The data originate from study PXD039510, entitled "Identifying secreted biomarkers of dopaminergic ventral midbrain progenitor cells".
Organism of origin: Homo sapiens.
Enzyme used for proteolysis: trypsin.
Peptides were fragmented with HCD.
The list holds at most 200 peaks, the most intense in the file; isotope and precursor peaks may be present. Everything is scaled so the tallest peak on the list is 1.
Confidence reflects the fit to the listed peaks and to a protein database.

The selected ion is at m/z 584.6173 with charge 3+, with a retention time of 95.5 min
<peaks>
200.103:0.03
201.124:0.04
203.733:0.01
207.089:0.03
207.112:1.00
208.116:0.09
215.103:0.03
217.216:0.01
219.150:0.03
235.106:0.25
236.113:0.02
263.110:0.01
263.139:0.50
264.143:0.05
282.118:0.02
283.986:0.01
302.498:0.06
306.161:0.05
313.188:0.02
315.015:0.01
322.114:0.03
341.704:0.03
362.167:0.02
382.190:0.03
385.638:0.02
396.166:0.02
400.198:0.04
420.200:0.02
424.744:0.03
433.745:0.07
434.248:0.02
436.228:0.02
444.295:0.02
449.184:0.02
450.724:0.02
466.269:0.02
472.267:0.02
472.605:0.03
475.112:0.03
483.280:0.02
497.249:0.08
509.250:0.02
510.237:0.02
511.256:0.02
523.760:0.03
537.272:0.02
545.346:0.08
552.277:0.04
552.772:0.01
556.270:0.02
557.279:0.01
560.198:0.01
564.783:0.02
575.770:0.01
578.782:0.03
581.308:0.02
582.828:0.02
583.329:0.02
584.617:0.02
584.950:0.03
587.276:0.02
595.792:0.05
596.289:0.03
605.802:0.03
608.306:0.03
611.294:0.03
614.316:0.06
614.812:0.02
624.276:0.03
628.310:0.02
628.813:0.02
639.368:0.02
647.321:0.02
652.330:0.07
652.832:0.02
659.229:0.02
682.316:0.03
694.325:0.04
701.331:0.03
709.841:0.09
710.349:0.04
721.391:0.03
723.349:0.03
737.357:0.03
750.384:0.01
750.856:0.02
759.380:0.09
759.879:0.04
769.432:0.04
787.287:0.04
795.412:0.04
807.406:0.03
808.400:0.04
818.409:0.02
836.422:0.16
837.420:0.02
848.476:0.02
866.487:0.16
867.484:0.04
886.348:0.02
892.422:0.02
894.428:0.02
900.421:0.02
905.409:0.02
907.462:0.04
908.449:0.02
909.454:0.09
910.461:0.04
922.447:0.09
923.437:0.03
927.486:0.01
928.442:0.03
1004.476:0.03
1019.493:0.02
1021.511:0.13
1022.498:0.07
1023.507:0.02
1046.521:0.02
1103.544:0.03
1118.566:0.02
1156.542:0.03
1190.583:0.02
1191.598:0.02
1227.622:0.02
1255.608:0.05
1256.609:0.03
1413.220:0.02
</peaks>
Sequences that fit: {"DC(cys)HLAQVPSHTVVAR": "uncertain, 40%", "anything else": "uncertain, 60%"}
Observed mass: 1750.830 Da
Peak identities: 341.70 y6 2+, 385.64 b6-NH3 2+, 424.74 y8-H2O 2+, 433.75 y8 2+, 434.25 y8 2+ 13C, 444.30 y4, 472.27 y13 3+, 472.61 y13 3+ 13C, 475.11 b3, 483.28 y9 2+, 545.35 y5, 582.83 y11 2+, 583.33 y11 2+ 13C, 584.62 parent 3+, 584.95 parent 3+ 13C, 639.37 y12 2+, 659.23 b5, 769.43 y7, 787.29 b6, 848.48 y8-H2O, 866.49 y8, 867.48 y8 13C, 886.35 b7